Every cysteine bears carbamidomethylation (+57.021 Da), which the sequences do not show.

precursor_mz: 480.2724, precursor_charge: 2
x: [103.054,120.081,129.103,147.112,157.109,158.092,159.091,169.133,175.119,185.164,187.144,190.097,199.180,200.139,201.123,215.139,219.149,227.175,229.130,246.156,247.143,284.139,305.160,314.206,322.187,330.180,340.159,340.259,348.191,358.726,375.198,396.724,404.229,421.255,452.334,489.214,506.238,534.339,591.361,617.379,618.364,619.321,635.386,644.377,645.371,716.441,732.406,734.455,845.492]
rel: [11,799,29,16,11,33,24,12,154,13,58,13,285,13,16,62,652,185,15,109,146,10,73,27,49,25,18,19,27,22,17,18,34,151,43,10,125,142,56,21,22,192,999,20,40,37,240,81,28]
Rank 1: NLLLMEAR 0.99
Modifications: none
Elemental formula: C41H74N12O12S
Calculated mass: 958.5270 Da
Precursor mass error: +3.4 ppm
Bonds covered: 7 of 7
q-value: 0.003
From protein: Sestrin-3 (SESN3, P58005)
Protein positions: 468-475
Taxon: Homo sapiens
Termini: one end was not made by the enzyme
Order not fixed by the main ion series: none
Matched peaks: y1-H2O+ (157.109), y1-NH3+ (158.092), y1+ (175.119), a2+ (200.139), y2-NH3+ (229.130), y2+ (246.156), y3+ (375.198), y4-NH3+ (489.214), y4+ (506.238), y5+ (619.321), y6+ (732.406), y7+ (845.492)

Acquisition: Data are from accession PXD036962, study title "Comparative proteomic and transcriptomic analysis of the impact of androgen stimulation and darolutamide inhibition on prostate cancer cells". The sample was prepared from Homo sapiens. Conditions of this sample: strain: VCaP; material: prostate cancer cell line. Proteolysis was carried out with trypsin. Instrument used: Q Exactive Plus. Fragmentation used: HCD.